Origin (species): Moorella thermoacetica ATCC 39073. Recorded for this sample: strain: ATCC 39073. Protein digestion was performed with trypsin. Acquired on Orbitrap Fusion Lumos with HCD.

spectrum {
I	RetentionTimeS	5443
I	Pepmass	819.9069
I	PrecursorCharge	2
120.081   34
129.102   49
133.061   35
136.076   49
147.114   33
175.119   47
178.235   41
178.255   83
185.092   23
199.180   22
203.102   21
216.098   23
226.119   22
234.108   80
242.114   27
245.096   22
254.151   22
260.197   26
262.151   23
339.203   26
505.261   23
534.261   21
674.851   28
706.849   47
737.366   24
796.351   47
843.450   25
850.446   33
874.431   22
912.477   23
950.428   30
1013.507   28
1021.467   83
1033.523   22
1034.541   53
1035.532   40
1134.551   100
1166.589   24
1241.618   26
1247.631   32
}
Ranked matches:
1. KEFEDFPGAILGTTN (confidence 99%)
Modified residues: none
Formula: C74H111N17O25
Monoisotopic mass: 1637.7937 Da
Mass error: +3.4 ppm
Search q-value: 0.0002
Stretches of unproven order: K1-E4, D5-F6, P7-G8, G12-T13
Peak annotations:
- y1, 133.061
- y2, 234.108
- y5, 505.261
- y9, 843.450
- b4, 534.261
- b6, 796.351
- b8, 950.428
- b9, 1021.467
- b10, 1134.551
- b11, 1247.631
- y2-H2O, 216.098
- internal PGA, 226.119
- internal PGAI, 339.203
- imm. F, 120.081